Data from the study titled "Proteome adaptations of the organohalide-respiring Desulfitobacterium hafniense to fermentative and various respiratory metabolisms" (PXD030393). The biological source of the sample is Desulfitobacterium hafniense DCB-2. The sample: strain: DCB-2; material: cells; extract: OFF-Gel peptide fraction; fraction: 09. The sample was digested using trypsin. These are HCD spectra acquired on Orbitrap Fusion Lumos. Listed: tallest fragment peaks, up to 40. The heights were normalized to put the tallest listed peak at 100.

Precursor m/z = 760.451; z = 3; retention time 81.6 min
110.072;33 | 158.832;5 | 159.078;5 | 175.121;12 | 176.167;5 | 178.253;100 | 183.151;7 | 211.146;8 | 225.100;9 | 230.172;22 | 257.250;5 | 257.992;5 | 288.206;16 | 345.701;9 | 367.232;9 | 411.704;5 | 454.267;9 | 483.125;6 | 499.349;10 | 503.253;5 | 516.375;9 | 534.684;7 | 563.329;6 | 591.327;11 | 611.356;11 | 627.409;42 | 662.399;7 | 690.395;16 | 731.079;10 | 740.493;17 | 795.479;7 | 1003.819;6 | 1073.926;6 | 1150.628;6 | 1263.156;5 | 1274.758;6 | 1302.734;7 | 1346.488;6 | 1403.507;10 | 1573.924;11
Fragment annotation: {"175.121": "y1+ +R", "288.206": "y2+ +L", "611.356": "y5+ +PPE", "795.479": "y14++", "367.232": "b1+ +[TMT6plex]-H", "454.267": "b2+ +S", "591.327": "b3+ +H", "690.395": "b4+ +V", "345.701": "b4++", "1150.628": "y10-NH3+", "563.329": "a3+", "662.399": "a4+", "110.072": "immonium H", "230.172": "intact tag"}
Peptide: [TMT6plex]-HSHVPLIVLTADRPPELR
Match probability: 90%
Competing matches: -
Monoisotopic mass: 2278.3113 Da
Explained intensity: 35%
Bonds covered: 7 of 17
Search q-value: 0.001
Source protein: 2-succinyl-5-enolpyruvyl-6-hydroxy-3-cyclohexene-1-carboxylate synthase (menD, B8FTY8)
Protein positions: 88-105
Neutral mass: 2278.331 Da
Order taken from the database: P5-R13, P14-E16